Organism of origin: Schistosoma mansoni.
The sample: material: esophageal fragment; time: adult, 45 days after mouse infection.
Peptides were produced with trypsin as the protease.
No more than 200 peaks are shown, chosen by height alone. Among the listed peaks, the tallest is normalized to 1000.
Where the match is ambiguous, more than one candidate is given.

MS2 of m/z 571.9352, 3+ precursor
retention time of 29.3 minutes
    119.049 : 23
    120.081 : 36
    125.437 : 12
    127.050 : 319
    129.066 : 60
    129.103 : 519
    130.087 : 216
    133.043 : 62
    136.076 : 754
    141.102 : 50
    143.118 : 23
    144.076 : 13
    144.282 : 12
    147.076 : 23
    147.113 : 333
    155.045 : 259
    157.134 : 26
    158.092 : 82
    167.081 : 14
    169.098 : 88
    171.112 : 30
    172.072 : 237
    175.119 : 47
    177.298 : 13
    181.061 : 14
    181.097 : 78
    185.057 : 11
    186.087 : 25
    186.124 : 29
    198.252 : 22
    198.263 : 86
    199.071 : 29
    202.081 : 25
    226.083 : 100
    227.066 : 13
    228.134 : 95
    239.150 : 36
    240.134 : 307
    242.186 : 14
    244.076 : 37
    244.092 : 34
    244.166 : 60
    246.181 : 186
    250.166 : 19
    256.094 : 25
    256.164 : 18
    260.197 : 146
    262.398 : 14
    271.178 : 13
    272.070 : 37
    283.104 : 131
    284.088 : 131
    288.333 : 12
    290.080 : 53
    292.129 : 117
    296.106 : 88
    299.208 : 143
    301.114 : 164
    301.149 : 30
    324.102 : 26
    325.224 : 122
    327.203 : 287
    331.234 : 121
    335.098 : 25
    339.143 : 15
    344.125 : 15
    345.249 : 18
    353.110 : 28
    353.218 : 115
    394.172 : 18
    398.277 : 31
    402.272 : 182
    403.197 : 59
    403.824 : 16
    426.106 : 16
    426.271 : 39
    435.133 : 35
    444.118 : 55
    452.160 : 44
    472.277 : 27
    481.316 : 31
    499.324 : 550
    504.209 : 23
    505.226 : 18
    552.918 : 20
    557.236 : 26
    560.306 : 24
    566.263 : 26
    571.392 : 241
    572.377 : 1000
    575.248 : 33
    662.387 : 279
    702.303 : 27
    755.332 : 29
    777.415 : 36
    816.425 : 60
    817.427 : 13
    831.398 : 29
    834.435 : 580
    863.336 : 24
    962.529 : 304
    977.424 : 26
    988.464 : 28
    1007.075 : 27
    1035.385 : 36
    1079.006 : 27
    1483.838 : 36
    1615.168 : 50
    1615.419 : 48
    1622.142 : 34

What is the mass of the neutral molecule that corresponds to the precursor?
1712.784 Da, calculated as (m/z − 1.00728) × 3.

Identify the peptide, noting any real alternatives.
GNEC(+57.02)YQKGDYPAAIK, 99%

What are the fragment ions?
129.10 -> y1-H2O, 130.09 -> y1-NH3, 133.04 -> immonium C(cam), 136.08 -> immonium Y, 141.10 -> internal-PA-CO, 144.08 -> a2, 147.11 -> y1, 155.05 -> b2-NH3, 169.10 -> internal-PA, 172.07 -> b2, 186.12 -> internal-KG, 226.08 -> internal-NE-H2O, 240.13 -> internal-PAA, 242.19 -> y2-H2O, 244.09 -> internal-NE, 250.17 -> y5^2, 256.16 -> internal-AAI, 260.20 -> y2, 272.07 -> internal-EC(+57.02)-H2O, 283.10 -> b3-H2O, 284.09 -> b3-NH3, 290.08 -> internal-EC(+57.02), 292.13 -> internal-YQ, 296.11 -> internal-C(+57.02)Y-CO, 301.11 -> b3, 301.15 -> internal-KGD, 324.10 -> internal-C(+57.02)Y, 331.23 -> y3, 353.22 -> internal-PAAI, 402.27 -> y4, 403.20 -> internal-YPAA, 444.12 -> b4-NH3, 452.16 -> internal-C(+57.02)YQ, 499.32 -> y5, 566.26 -> prec-NH3^3, 662.39 -> y6, 777.42 -> y7, 816.43 -> y8-H2O, 817.43 -> y8-H2O iso1, 834.44 -> y8, 863.34 -> b7-NH3, 962.53 -> y9, 1035.39 -> b9-NH3

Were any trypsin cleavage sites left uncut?
Uncut after K7; total 1.

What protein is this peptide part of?
Stress-induced-phosphoprotein 1 (G4VPU9), residues 148 to 162.

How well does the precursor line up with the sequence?
Error in ppm: +0.6 (calculated m/z 571.9349).

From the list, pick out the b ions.
b2 and b3.